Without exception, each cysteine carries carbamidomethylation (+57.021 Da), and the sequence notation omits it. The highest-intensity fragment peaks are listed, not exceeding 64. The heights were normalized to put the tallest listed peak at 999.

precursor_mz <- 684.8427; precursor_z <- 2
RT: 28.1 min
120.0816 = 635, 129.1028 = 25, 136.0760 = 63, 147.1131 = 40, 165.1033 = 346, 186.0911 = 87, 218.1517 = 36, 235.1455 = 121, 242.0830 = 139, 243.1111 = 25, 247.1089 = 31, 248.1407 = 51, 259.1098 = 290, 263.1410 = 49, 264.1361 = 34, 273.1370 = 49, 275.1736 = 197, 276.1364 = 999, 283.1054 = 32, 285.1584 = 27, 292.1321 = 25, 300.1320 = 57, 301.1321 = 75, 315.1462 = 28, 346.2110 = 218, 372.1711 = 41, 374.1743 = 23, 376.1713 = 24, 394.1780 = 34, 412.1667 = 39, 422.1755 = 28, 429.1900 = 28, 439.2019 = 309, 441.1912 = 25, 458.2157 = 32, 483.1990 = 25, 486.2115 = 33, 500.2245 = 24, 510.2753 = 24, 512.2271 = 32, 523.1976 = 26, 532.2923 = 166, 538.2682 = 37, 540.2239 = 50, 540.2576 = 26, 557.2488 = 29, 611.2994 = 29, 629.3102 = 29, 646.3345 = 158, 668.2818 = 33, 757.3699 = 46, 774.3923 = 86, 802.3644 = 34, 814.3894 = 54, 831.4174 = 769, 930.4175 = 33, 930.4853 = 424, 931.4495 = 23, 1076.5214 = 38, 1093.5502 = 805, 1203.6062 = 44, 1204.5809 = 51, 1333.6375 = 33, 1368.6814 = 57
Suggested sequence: FQYVGQNWAGAK - 99%
Modifications: none
Theoretical neutral mass: 1367.6622 Da
Mass error: +6.3 ppm
Matched intensity: 83%
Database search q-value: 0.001
Protein match: GLIPR1-like protein 1 (MS3_07294, A0A094ZX17)
Protein positions: 94-105
Organism: Schistosoma haematobium
Annotated peaks:
120.0816: imm. F
129.1028: y1-H2O
136.0760: imm. Y
147.1131: y1
218.1517: y2
235.1455: YV-CO internal
243.1111: QN internal
248.1407: a2
259.1098: b2-NH3
263.1410: YV internal
264.1361: QY-CO internal
273.1370: NW-CO internal
275.1736: y3
276.1364: b2
285.1584: VGQ internal
292.1321: QY internal
300.1320: GQN internal
301.1321: NW internal
315.1462: WAG internal
346.2110: y4
372.1711: NWA internal
422.1755: b3-NH3
429.1900: QNW internal
439.2019: b3
486.2115: GQNW internal
510.2753: a4
532.2923: y5
538.2682: b4
629.3102: y6-NH3
646.3345: y6
757.3699: y7-NH3
774.3923: y7
814.3894: y8-NH3
831.4174: y8
930.4853: y9
1076.5214: y10-NH3
1093.5502: y10
1204.5809: y11-NH3
1368.6814: prec

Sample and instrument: The sample under study is from Schistosoma haematobium. Sample details: run type: fraction series; strain: Egyptian strain; extract: OFFGEL fraction, trypsin digest; fraction: 21. For digestion, trypsin was used. Run on TripleTOF 5600.